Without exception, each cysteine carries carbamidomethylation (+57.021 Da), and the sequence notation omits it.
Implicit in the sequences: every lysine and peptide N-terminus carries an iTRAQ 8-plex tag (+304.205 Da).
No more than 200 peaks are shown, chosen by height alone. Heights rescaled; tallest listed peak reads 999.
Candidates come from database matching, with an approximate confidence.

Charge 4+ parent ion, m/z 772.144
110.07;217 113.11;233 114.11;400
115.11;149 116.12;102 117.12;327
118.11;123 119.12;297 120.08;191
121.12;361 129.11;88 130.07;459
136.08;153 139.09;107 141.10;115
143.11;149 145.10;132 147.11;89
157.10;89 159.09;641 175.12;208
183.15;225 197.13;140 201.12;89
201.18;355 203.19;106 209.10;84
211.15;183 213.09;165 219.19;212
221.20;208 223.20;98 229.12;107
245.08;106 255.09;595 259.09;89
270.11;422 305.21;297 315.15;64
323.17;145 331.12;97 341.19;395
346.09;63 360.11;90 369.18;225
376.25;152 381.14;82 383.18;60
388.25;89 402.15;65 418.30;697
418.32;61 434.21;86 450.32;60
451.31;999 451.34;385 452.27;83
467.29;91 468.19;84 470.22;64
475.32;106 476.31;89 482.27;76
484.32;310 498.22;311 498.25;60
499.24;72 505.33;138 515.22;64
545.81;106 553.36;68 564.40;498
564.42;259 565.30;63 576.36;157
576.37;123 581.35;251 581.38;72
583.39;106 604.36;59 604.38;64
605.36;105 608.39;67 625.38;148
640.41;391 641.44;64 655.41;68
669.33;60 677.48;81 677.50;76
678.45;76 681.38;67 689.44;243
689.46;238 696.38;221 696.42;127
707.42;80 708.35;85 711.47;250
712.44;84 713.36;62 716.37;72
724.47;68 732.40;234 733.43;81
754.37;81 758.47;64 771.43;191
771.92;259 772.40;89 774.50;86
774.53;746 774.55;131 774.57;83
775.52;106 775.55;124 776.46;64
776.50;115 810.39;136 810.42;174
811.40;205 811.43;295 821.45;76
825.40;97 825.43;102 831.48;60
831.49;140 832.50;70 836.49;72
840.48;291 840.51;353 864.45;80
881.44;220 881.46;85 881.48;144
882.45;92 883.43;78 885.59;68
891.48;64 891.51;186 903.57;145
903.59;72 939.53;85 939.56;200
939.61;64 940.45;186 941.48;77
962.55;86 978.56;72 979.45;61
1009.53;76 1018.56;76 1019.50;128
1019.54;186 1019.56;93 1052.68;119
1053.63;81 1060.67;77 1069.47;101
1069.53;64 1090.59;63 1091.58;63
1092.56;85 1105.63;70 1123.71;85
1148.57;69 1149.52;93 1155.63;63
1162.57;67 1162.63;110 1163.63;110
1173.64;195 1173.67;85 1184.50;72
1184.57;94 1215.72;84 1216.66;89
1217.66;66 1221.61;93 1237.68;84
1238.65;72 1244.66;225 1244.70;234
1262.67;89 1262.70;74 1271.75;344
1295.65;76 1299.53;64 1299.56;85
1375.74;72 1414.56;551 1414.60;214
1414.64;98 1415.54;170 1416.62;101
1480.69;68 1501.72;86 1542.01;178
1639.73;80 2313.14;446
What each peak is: 451.31 = y1 +K | 564.40 = y2 +L | 677.48 = y3 +L | 774.53 = y4 +P | 903.57 = y5 +E | 1271.75 = y9 | 836.49 = y12²⁺ +WTL | 418.30 = b1 +I | 581.35 = b2 +Y | 696.38 = b3 +D | 825.43 = b4 +E | 940.45 = b5 +D | 1184.50 = b7 +ED | 1299.53 = b8 +D | 1414.56 = b9 +D | 553.36 = a2 | 498.22 = int. PDGVE | 136.08 = Imm-Y | 159.09 = Imm-W | 113.11 = reporter | 114.11 = reporter | 115.11 = reporter | 116.12 = reporter | 117.12 = reporter | 118.11 = reporter | 119.12 = reporter | 121.12 = reporter
Possible sequences:
1. IYDEDEDDDWTLPDGVEPLLK [99%]
Mods: only the fixed ones | Formula: C124[13C]14H209N29[15N]2O48 | Cleavages seen: 14 of 20 | Source protein: MPN domain-containing protein (Ahy_A07g037399, A0A445CIN5) | Organism: Arachis hypogaea | Observed mass: 3084.547 Da

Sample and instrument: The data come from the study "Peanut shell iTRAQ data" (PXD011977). Material from Arachis hypogaea was analysed. Experimental condition: run type: fraction series; material: shell; extract: high-pH reversed-phase peptide fraction; itraq channels: mixed treatment conditions. The proteins underwent trypsin digestion. For these measurements the instrument was TripleTOF 5600.